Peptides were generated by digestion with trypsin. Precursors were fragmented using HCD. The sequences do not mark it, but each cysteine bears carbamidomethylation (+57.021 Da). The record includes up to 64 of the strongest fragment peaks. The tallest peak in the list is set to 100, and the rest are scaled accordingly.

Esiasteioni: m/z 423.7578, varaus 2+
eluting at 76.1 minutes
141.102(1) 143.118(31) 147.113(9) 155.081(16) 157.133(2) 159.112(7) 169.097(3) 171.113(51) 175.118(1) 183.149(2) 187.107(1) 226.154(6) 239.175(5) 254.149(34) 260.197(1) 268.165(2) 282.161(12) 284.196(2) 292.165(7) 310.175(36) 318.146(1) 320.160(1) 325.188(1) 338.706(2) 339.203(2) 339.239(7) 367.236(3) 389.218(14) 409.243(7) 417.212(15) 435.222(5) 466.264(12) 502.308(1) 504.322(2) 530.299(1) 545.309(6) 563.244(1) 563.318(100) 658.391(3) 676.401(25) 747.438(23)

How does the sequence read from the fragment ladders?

In neutral form, the 2+ precursor at m/z 423.7578 has a mass of 845.501 Da.

For the y series, read from the C-terminus and start from water plus a proton (19.018):
y1 147.113: +128.095 = K
y2 310.175: +163.062 = Y
y3 409.243: +99.068 = V
y4 466.264: +57.021 = G
y5 563.318: +97.054 = P
y6 676.401: +113.083 = L/I
y7 747.438: +71.037 = A
Step from the final y ion to the whole peptide (MH+): 99.07 = V

b series read N-terminus first; origin at a proton (1.007):
b2 171.113: +170.106 = possibly A + V, or G + L/I (order not shown)
b3 284.196: +113.083 = L/I

Match = VALPGVYK, mass (calc.) = 845.501 Da. Telling L from I takes more than these masses.

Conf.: 99%
What each peak is: [(147.11, "y1"), (310.18, "y2"), (409.24, "y3"), (466.26, "y4"), (563.32, "y5"), (282.16, "y5^2"), (676.40, "y6"), (338.71, "y6^2"), (747.44, "y7"), (171.11, "b2"), (284.20, "b3"), (292.17, "y2-H2O"), (143.12, "a2"), (155.08, "internal PG"), (254.15, "internal PGV"), (268.17, "internal LPG"), (320.16, "internal GVY"), (339.20, "internal ALPG"), (367.24, "internal LPGV"), (417.21, "internal PGVY")]